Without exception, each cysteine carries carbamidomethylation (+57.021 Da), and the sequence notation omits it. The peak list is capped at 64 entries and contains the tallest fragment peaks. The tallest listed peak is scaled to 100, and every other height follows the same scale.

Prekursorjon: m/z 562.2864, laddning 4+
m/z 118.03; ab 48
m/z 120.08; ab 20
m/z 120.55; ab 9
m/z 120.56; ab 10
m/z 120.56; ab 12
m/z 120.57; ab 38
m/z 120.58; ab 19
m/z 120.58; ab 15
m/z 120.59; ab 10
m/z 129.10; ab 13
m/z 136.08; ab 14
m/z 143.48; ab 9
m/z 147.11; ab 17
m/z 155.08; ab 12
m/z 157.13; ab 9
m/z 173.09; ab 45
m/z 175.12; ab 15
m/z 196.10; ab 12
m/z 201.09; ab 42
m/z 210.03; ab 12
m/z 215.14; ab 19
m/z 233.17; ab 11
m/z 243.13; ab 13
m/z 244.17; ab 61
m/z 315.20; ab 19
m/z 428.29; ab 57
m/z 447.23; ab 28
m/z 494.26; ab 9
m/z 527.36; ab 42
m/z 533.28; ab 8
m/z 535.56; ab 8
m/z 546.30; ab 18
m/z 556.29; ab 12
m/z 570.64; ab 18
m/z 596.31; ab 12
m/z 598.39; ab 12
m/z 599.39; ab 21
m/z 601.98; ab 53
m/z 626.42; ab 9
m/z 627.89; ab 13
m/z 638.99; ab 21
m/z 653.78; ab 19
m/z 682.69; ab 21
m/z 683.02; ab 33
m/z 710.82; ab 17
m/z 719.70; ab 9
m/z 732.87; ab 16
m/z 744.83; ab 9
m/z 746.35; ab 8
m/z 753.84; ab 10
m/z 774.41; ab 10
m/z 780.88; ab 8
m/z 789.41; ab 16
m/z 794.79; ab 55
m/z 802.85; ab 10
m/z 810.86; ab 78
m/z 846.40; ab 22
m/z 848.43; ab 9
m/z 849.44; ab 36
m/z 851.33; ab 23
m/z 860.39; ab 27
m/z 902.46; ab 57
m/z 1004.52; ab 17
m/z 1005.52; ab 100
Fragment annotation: 147.11 -> y1+; 244.17 -> y2+; 315.20 -> y3+; 428.29 -> y4+; 527.36 -> y5+; 626.42 -> y6+; 732.87 -> y14++; 789.41 -> y15++; 902.46 -> y17++; 201.09 -> b2+; 129.10 -> y1-H2O+; 173.09 -> a2+
Proposed peptide: AEIEPEIDLSNGLSNVVIAPK + a calcium ion in place of two protons (+37.947 Da) (site open) (fairly confident)
From protein: Chromosome condensation protein dpy-27 (dpy-27, P48996)
Location: 1362-1382

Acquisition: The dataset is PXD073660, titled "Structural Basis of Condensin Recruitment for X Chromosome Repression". organism=Caenorhabditis elegans. Sample details: treatment: BS3 cross-linking; dose: 0.5 mM BS3; extract: in-gel trypsin digest of cross-linked bands. Protein cleavage by trypsin. The mass spectrometer was Orbitrap Ascend.